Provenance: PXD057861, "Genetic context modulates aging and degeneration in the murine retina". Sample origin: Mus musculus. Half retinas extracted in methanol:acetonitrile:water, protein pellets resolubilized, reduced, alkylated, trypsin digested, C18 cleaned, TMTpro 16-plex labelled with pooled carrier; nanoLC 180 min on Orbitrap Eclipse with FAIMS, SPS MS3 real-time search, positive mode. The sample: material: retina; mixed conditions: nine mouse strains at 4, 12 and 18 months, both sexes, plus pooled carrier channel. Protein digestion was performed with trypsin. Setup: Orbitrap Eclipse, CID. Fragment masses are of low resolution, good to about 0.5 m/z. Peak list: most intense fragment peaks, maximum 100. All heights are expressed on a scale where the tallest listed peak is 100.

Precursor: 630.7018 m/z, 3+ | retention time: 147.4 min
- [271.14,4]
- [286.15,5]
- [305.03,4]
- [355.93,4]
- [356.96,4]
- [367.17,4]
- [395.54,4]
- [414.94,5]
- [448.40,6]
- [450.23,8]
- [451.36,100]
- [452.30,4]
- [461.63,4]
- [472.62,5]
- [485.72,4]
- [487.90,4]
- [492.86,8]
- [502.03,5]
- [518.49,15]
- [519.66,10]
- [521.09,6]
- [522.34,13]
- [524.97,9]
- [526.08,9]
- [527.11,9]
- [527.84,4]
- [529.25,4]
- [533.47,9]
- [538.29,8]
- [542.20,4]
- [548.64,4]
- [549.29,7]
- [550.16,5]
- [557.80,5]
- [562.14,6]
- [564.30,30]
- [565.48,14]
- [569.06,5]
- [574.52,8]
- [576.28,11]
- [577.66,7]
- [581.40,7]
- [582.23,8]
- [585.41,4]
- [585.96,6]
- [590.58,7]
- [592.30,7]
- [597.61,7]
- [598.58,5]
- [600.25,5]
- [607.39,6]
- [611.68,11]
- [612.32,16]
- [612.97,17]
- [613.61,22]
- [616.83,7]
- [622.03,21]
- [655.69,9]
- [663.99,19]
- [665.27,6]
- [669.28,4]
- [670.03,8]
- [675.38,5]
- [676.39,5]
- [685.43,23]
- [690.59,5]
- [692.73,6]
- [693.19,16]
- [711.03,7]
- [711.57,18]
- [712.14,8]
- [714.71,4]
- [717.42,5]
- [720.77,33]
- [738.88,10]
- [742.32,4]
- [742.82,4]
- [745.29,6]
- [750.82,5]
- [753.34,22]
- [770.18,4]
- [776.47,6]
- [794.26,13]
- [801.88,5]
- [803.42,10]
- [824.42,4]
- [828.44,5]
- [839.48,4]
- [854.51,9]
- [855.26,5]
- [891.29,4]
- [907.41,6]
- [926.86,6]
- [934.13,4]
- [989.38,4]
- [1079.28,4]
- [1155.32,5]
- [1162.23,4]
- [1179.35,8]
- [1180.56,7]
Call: (ac)-AATVNLELDPIFLK(tmtpro) (confidence 0.95)
Modifications: acetylation on the N-terminus and a TMTpro tag on K14
Formula: C82[13C]7H145N17[15N]2O25
Intensity explained: 34%
From protein: Integrator complex subunit 12 (Ints12, Q9D168)
Position in protein: 2-15
Taxon: Mus musculus
Order taken from the database: A1-T3, N5-L6, E7-L8, D9-I11
Annotated peaks: 286.15: b3 | 451.36: y1 | 452.30: y1+i | 524.97: b10-H2O^2 | 564.30: y2 | 565.48: y2+i | 612.32: b6 | 663.99: b12^2 | 711.57: y3 | 720.77: b13^2 | 753.34: y10^2 | 794.26: y11-H2O^2 | 803.42: y11^2 | 854.51: b8